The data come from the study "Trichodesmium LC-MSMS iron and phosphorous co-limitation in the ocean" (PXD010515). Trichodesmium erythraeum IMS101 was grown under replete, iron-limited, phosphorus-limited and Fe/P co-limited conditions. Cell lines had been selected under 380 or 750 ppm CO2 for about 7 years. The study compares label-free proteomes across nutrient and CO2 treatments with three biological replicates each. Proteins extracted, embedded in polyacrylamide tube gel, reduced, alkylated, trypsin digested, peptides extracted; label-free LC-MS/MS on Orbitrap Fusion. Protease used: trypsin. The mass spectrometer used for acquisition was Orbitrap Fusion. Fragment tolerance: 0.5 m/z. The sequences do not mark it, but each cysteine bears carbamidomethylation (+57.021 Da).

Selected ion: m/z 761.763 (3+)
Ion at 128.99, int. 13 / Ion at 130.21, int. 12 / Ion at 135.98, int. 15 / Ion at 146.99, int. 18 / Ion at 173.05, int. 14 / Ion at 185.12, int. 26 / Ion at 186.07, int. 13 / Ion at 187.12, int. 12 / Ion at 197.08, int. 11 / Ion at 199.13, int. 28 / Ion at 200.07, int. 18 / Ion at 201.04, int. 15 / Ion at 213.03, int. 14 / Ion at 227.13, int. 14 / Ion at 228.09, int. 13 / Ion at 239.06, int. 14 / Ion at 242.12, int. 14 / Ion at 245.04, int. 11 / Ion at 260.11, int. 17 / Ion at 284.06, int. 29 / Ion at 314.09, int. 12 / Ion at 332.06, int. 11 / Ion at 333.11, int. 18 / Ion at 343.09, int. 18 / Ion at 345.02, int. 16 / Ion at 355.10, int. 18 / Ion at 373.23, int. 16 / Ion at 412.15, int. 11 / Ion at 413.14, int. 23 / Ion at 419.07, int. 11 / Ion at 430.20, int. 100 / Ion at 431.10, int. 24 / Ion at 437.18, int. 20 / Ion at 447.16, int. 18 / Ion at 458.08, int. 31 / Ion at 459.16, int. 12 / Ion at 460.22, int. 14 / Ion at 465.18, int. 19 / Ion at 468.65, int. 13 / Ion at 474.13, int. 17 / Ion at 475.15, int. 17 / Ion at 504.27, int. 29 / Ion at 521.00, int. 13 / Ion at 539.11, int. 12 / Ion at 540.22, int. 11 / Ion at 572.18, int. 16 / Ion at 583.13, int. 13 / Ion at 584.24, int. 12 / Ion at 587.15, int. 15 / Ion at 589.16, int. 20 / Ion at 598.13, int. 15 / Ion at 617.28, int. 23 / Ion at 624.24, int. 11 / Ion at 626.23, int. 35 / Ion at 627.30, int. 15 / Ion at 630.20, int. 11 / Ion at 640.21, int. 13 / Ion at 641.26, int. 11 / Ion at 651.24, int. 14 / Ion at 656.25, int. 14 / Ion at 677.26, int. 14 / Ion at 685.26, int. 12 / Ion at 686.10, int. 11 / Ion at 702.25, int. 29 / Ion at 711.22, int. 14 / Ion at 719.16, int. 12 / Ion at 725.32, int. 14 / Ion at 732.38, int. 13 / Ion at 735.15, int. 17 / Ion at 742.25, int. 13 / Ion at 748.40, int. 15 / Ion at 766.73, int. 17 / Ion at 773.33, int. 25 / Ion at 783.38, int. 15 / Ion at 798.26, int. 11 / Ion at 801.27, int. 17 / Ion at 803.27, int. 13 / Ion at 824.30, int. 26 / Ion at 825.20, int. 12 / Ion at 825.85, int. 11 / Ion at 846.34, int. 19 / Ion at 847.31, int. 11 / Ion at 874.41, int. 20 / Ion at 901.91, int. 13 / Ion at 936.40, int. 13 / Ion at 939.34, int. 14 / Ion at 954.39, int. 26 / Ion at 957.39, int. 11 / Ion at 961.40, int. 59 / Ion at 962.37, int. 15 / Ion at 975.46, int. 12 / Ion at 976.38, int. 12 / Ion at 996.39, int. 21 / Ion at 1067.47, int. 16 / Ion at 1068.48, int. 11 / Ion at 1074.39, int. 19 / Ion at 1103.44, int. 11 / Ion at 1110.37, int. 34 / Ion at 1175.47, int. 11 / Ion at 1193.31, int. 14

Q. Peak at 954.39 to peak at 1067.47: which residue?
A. The residue matching the gap of 113.08 is leucine or isoleucine (L/I), residue mass 113.08.

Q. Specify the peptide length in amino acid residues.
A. Length: 20 residues.

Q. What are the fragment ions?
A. 128.99 -> y1-H2O+; 146.99 -> y1+; 213.03 -> b2+; 242.12 -> a3+; 333.11 -> y2+; 412.15 -> y3-H2O+; 413.14 -> y3-NH3+; 430.20 -> y3+; 431.10 -> y3+ isotope; 624.24 -> b6+; 626.23 -> y5+; 627.30 -> y5+ isotope; 773.33 -> y6+; 874.41 -> y7+; 936.40 -> b9-H2O+; 954.39 -> b9+; 957.39 -> y8-H2O+; 975.46 -> y8+; 1067.47 -> b10+; 1068.48 -> b10+ isotope; 1103.44 -> y9+

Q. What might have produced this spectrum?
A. {"IVGKPEQTTIIQTTFPVPWK": "99%"}

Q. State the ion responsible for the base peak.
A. The ion observed at m/z 430.20 is y3+. It represents the last 3 residues (PWK), charge 1+.

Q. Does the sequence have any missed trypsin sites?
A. No, none.

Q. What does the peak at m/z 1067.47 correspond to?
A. Ion: b10+. m/z: 1067.47. Corresponds to the first 10 residues (IVGKPEQTTI), charge 1+.

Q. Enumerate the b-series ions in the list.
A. b2, b6, b9 and b10.